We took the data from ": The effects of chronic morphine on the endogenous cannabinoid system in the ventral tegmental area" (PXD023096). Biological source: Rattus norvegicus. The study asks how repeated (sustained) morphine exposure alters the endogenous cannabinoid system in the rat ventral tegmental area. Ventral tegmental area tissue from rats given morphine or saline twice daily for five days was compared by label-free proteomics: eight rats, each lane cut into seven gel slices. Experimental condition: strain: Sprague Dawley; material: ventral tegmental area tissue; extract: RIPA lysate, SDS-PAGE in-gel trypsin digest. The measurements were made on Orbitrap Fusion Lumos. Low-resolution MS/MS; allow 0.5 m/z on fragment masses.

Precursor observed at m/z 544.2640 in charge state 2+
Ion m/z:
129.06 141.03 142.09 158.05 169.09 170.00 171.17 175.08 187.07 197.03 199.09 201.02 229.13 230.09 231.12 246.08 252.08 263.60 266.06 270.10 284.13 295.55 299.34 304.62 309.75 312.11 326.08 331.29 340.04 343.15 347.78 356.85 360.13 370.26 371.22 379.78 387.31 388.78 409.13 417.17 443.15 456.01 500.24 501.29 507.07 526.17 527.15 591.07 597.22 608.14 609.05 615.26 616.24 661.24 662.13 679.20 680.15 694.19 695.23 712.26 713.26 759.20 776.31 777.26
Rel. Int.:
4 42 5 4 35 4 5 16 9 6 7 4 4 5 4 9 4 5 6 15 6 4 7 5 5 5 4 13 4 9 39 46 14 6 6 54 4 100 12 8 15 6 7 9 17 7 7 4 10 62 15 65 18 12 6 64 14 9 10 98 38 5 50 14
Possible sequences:
  (-17.03)-QSIPATM(+15.99)NAR | 0.99
Calculated monoisotopic mass: 1086.5128 Da | Precursor error: +0.6 ppm | Species: Rattus norvegicus | Precursor neutral mass: 1086.513 Da | Residues the ladder does not order: Q1-S2
Fragment ions:
158.05 → y1-NH3
175.08 → y1
199.09 → b2
229.13 → y2-NH3
246.08 → y2
284.13 → a3
304.62 → y5++
312.11 → b3
331.29 → y6-H2O++
343.15 → y3-NH3
360.13 → y3
388.78 → y7++
409.13 → b4
507.07 → y4
608.14 → y5
609.05 → y5 isotope
661.24 → y6-H2O
679.20 → y6
680.15 → y6 isotope
759.20 → y7-NH3
776.31 → y7
777.26 → y7 isotope